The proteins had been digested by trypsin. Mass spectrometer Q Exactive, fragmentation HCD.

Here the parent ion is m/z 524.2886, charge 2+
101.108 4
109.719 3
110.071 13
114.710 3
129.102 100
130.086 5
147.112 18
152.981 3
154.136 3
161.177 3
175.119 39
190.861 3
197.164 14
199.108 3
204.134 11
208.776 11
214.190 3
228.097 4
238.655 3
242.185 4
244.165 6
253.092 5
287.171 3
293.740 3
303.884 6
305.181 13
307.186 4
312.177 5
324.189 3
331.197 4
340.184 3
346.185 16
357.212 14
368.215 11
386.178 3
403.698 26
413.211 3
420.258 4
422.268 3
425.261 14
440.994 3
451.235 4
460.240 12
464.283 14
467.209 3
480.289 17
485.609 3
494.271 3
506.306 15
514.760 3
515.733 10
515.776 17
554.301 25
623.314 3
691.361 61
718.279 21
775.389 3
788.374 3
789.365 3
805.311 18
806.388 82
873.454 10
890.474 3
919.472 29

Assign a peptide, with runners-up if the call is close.
KIDHELHR, probability 0.99

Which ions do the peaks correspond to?
a1: 101.11
immonium H: 110.07
y1: 175.12
a2: 214.19
b2: 242.19
int. DH: 253.09
y2: 312.18
b3-NH3: 340.18
y5²⁺: 346.19
b3: 357.21
y6²⁺: 403.70
y3: 425.26
y7-H2O²⁺: 451.24
y7²⁺: 460.24
b4: 494.27
precursor-NH3²⁺: 515.78
y4: 554.30
b5: 623.31
y5: 691.36
y6-H2O: 788.37
y6-NH3: 789.37
y6: 806.39
b7: 873.45
y7: 919.47

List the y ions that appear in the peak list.
y1, y2, y3, y4, y5, y6 and y7.

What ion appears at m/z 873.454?
m/z 873.454, ion b7, the first 7 residues (KIDHELH), charge 1+.